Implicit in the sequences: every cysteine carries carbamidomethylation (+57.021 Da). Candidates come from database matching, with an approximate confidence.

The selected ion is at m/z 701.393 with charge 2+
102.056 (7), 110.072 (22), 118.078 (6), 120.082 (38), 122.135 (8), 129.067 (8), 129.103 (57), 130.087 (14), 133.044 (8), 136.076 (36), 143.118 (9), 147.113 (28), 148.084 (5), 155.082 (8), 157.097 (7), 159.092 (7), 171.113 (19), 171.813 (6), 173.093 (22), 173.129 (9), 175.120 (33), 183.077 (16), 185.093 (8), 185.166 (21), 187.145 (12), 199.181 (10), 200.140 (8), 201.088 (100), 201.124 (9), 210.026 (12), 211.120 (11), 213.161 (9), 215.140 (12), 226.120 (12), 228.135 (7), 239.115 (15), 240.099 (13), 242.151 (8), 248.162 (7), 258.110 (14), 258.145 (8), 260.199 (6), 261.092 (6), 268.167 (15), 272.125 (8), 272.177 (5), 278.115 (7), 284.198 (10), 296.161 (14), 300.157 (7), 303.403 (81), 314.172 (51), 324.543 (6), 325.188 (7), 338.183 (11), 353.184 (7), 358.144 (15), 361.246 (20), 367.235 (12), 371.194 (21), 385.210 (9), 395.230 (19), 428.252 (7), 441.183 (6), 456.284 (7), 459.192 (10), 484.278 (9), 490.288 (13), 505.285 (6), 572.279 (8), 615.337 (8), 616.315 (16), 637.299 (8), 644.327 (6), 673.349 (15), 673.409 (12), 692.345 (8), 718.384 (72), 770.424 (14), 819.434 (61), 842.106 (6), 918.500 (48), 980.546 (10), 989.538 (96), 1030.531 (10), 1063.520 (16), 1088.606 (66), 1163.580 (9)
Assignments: 147.113 y1 +K; 260.199 y2 +I; 361.246 y3 +T; 490.288 y4 +E; 718.384 y6 +PM; 819.434 y7 +T; 918.500 y8 +V; 989.538 y9 +A; 1088.606 y10 +V; 201.088 b2 +EA; 314.172 b3 +I; 484.278 b5 +VA; 129.103 y1-H2O; 130.087 y1-NH3; 183.077 b2-H2O; 296.161 b3-H2O; 395.230 b4-H2O; 102.056 a1; 173.093 a2; 456.284 a5; 143.118 int VA-CO; 171.113 int VA; 173.129 int VT-CO; 185.166 int IV-CO; 187.145 int TI-CO; 201.124 int VT; 213.161 int IV; 215.140 int TI; 261.092 int ME; 284.198 int AIV; 358.144 int PME; 459.192 int TPME; 572.279 int PMETI
Sequence: EAIVAVTPMETIK
Confidence in the match: 0.99
Lower-ranked matches: none
Chemical formula: C62H108N14O20S
Monoisotopic mass: 1400.7585 Da
Bonds covered: 10 of 12
Observed mass: 1400.771 Da
Peptide ends: one end was not made by the enzyme

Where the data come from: The material is from Drosophila melanogaster. Digestion was done with trypsin. Precursor fragmentation: HCD.